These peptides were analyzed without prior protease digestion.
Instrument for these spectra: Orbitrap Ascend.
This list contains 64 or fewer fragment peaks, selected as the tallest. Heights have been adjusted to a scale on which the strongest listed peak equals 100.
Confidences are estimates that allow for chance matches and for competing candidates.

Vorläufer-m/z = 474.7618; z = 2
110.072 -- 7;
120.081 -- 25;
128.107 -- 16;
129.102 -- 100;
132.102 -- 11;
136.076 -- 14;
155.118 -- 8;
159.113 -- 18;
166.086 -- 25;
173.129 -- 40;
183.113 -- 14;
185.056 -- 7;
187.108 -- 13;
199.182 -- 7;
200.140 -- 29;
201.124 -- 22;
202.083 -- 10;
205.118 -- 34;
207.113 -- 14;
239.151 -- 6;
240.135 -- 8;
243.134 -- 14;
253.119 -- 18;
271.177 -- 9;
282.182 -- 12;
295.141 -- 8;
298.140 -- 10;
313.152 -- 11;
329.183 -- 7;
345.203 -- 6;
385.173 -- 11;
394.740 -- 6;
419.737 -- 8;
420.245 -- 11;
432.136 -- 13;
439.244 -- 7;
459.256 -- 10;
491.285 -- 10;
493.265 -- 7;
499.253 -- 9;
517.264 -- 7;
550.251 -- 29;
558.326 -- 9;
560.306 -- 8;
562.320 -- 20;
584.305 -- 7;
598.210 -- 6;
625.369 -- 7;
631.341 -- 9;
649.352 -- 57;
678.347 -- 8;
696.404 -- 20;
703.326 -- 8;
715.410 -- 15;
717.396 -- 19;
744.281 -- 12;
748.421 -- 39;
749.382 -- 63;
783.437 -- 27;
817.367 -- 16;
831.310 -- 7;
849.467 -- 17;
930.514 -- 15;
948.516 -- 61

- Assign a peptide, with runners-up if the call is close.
  AKAKPEASF
Confidence: 99%
Alternative assignments: n/a

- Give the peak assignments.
  y7	749.38
p	948.52
y5	550.25
b2	200.14
b8	783.44
imm(F)	120.08
y1	166.09
b7	696.40
y2	253.12
b2-NH3	183.11
int PEAS	385.17
int PEA	298.14
b3	271.18
y6	678.35
y8(2+)	439.24
b6	625.37
Likely interfering peptide: SNDDPSQSV, 2+, precursor 474.70. Ions: b2 202.08, y2 205.12, b4 432.14, y5 517.26, b7 744.28, b8 831.31